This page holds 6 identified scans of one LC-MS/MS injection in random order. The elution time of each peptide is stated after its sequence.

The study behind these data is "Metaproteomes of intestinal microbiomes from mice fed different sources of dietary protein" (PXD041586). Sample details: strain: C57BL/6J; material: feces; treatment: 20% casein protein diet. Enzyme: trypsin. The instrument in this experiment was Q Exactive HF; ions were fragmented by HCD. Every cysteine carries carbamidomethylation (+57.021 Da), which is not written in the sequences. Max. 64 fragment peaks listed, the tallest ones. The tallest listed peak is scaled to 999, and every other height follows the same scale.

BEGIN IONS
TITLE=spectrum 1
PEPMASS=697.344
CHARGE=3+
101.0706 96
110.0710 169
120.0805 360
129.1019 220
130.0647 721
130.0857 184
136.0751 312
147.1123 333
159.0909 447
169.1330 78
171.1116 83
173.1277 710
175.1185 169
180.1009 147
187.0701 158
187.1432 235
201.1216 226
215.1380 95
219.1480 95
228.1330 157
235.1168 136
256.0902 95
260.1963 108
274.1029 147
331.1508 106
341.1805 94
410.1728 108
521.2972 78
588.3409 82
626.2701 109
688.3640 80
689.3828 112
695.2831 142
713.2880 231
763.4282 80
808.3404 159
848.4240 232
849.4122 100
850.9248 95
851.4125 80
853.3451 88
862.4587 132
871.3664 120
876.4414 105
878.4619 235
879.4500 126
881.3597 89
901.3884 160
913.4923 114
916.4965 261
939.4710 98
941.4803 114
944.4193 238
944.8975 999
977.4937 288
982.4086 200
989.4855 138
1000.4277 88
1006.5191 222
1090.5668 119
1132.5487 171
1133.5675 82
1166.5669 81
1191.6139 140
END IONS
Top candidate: HPNYNSWTLDNDIM[Oxidation]LIK (0.90)
Assignments:
110.07: immonium H
129.10: y1-H2O
130.09: y1-NH3
136.08: immonium Y
147.11: y1
159.09: immonium W
187.14: y3²⁺
235.12: b2
260.20: y2
331.15: b3-H2O
626.27: b5
695.28: b6-H2O
713.29: b6
862.46: y7
881.36: b7-H2O
913.49: y8-CH4SO
977.49: y8
982.41: b8-H2O
1000.43: b8
1090.57: y9
1191.61: y10
RT: 87.7 min

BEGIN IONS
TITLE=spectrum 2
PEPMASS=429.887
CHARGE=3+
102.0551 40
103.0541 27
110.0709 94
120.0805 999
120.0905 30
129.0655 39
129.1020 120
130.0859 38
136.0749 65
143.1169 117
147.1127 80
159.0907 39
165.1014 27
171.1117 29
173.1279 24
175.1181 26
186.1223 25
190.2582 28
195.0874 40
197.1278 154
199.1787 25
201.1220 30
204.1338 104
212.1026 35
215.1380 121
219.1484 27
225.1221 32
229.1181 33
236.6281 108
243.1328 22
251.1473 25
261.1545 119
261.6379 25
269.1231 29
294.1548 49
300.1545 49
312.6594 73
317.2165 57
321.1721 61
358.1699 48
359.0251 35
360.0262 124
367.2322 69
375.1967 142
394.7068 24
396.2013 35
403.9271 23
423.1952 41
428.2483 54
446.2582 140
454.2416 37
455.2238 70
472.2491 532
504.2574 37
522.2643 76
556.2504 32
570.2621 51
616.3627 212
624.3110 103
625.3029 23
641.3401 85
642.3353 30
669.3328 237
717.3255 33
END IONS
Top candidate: VGHLDFFPNGGK (0.99)
Assignments:
110.07: immonium H
120.08: immonium F
129.10: a2
130.09: y1-NH3
147.11: y1
186.12: y2-H2O
195.09: GH internal
201.12: LD-CO internal
204.13: y2
212.10: PN internal
229.12: LD internal
236.63: y5²⁺
251.15: HL internal
261.15: y3
261.64: b5²⁺
269.12: PNG internal
294.15: b3
358.17: y4-NH3
375.20: y4
423.20: GHLD internal
455.22: y5-NH3
472.25: y5
504.26: b5-H2O
522.26: b5
641.34: a6
669.33: b6
RT: 60.3 min

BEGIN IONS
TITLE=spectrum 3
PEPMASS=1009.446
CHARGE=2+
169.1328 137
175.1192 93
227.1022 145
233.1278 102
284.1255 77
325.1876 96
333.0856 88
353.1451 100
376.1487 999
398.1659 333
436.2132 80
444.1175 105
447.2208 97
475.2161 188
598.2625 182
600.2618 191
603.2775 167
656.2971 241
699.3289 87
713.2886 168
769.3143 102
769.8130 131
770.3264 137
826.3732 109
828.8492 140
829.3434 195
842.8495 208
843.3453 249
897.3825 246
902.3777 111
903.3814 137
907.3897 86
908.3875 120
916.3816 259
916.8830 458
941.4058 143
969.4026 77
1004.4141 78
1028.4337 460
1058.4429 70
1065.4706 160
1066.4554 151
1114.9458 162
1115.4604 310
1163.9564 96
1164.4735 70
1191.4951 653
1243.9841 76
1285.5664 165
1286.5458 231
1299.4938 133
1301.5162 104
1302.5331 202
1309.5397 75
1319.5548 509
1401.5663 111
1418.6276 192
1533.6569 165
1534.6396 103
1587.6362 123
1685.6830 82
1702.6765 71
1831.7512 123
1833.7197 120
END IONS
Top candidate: [Gln->pyro-Glu]-QIPYDVQYSDIDYMER (0.99)
Assignments:
175.12: y1
376.15: PYD internal
475.22: PYDV internal
598.26: y4
600.26: b5
603.28: PYDVQ internal
699.33: b6
713.29: y5
826.37: y6
897.38: y14²⁺
941.41: y7
1028.43: y8
1191.50: y9
1302.53: y10-NH3
1319.55: y10
1418.63: y11
1533.66: y12
RT: 111.9 min

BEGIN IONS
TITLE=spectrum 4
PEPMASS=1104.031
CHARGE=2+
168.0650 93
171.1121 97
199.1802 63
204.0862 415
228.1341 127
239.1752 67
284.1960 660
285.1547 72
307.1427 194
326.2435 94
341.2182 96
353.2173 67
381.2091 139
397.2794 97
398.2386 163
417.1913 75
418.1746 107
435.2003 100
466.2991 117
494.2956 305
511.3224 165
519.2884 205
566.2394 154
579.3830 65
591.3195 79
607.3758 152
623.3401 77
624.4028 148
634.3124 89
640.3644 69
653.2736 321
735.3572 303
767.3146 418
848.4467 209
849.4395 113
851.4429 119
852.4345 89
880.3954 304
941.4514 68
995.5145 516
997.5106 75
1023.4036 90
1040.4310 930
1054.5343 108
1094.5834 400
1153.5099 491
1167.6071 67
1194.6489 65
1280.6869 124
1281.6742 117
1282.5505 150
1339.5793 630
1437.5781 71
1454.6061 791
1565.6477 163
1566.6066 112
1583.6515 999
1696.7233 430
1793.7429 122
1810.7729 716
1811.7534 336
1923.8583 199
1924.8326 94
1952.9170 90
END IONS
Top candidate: GLIINLEDGEICLNSMQCK (0.99)
Assignments:
171.11: b2
228.13: IN internal
284.20: b3
307.14: y2
341.22: IIN internal
397.28: b4
417.19: y3-H2O
418.17: y3-NH3
435.20: y3
494.30: b5-NH3
511.32: b5
566.24: y4
607.38: b6-NH3
624.40: b6
653.27: y5
767.31: y6
851.44: b8-NH3
880.40: y7
1023.40: y8-NH3
1040.43: y8
1054.53: b10
1153.51: y9
1167.61: b11
1282.55: y10
1339.58: y11
1437.58: y12-NH3
1454.61: y12
1565.65: y13-H2O
1566.61: y13-NH3
1583.65: y13
1696.72: y14
1793.74: y15-NH3
1810.77: y15
1923.86: y16
RT: 105.1 min

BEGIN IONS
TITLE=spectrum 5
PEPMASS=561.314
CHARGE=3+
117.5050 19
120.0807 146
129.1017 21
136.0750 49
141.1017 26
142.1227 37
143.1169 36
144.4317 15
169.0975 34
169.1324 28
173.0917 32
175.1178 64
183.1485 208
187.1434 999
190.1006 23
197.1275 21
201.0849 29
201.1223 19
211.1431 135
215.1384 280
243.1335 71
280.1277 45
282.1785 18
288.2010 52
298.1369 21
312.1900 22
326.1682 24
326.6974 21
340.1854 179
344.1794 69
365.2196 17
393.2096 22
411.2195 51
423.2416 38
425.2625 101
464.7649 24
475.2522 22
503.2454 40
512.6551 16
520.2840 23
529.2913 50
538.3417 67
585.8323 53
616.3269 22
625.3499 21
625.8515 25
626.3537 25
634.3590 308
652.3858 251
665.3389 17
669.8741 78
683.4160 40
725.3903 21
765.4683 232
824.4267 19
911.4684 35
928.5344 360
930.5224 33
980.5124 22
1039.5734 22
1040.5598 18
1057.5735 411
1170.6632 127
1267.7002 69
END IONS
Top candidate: TLEAPLEYINLHIR (0.99)
Assignments:
136.08: immonium Y
141.10: AP-CO internal
169.10: AP internal
173.09: EA-CO internal
175.12: y1
183.15: PL-CO internal
187.14: a2
197.13: b2-H2O
201.08: EA internal
211.14: PL internal
215.14: b2
243.13: LE internal
280.13: EAP-H2O internal
282.18: APL internal
288.20: y2
298.14: EAP internal
326.17: b3-H2O
326.70: y5²⁺
340.19: PLE internal
344.18: b3
411.22: LEAP internal
425.26: y3
464.76: y7²⁺
503.25: PLEY internal
520.28: y8-H2O²⁺
529.29: y8²⁺
538.34: y4
585.83: y9²⁺
616.33: PLEYI internal
625.35: b6
625.85: y10-NH3²⁺
626.35: y10-NH3²⁺+i
634.36: y10²⁺
652.39: y5
669.87: y11²⁺
725.39: y12-H2O²⁺
765.47: y6
928.53: y7
1039.57: y8-H2O
1040.56: y8-NH3
1057.57: y8
1170.66: y9
1267.70: y10
RT: 94.2 min

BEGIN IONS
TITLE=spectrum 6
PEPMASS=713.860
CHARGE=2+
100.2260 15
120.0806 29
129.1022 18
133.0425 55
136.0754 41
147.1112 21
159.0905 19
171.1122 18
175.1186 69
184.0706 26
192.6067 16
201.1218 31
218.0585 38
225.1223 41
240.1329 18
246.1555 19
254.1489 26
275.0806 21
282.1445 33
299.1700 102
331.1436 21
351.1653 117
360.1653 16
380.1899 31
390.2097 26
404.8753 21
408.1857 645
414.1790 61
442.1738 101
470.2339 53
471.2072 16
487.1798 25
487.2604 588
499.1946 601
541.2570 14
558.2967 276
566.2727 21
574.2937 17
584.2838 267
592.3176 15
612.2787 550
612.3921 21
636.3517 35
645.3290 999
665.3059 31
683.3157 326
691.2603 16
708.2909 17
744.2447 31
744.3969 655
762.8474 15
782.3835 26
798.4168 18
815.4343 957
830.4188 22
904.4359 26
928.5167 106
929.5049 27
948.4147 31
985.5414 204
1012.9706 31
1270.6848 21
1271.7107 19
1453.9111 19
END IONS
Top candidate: [Gln->pyro-Glu]-QLGCGLAVSAPGSAR (0.99)
Assignments:
133.04: immonium C(cam)
171.11: LG internal
175.12: y1
218.06: GC internal
225.12: b2
246.16: y2
254.15: a3
275.08: GCG internal
282.14: b3
331.14: LGC internal
390.21: y4
414.18: a4
442.17: b4
470.23: y5-NH3
487.26: y5
499.19: b5
558.30: y6
584.28: a6
612.28: b6
645.33: y7
665.31: b7-H2O
683.32: b7
744.40: y8
782.38: b8
815.43: y9
928.52: y10
985.54: y11
RT: 84.8 min